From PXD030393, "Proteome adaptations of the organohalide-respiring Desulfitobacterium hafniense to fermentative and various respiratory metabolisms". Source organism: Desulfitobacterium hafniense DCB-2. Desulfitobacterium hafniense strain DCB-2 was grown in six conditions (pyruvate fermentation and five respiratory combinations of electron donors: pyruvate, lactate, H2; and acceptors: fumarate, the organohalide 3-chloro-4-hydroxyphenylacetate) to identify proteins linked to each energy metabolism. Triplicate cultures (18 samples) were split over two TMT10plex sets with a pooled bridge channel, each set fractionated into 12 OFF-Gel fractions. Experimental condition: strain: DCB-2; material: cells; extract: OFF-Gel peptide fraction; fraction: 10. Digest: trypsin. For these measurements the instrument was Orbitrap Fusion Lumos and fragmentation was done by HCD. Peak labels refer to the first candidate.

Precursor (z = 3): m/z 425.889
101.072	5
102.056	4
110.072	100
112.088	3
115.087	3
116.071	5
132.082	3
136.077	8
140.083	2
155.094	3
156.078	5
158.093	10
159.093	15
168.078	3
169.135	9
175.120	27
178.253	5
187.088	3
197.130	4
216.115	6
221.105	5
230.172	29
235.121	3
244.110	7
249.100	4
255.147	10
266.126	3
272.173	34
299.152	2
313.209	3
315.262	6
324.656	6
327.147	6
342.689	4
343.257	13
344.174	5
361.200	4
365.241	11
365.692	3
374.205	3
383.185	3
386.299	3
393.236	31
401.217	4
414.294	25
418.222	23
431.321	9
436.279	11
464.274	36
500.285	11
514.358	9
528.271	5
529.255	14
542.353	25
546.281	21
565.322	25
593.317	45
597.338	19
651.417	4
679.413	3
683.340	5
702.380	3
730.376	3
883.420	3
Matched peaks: 175.120 is y1; 361.200 is y2; 418.222 is y3; 546.281 is y4; 683.340 is y5; 883.420 is y7; 393.236 is b1; 464.274 is b2; 593.317 is b3; 730.376 is b4; 365.692 is b4^2+; 158.093 is y1-NH3; 344.174 is y2-NH3; 528.271 is y4-H2O; 529.255 is y4-NH3; 365.241 is a1; 436.279 is a2; 565.322 is a3; 702.380 is a4; 216.115 is int. GW-CO; 244.110 is int. GW; 266.126 is int. HQ; 101.072 is Imm-Q; 102.056 is Imm-E; 110.072 is Imm-H; 112.088 is Imm-R-NH3; 136.077 is Imm-Y; 159.093 is Imm-W; 230.172 is whole tag
Peptide matches: {"(tmt)-YAEHQGWR": "confident, 99%"}
Modified residues: a TMT 6/10/11-plex tag on the N-terminus | Calculated monoisotopic mass: 1274.6359 Da | Share of listed intensity explained: 64% | Backbone bonds with an ion: 7 of 7 | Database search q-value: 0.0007 | Protein match: Peptide chain release factor 1 (prfA, B8FZ76) | Stretches of unproven order: none
Probable second peptide in the scan: (tmt)-IAQHPVEPR [z=3] - 272.173 is y2; 401.217 is y3; 414.294 is b2; 500.285 is y4; 542.353 is b3; 597.338 is y5; 679.413 is b4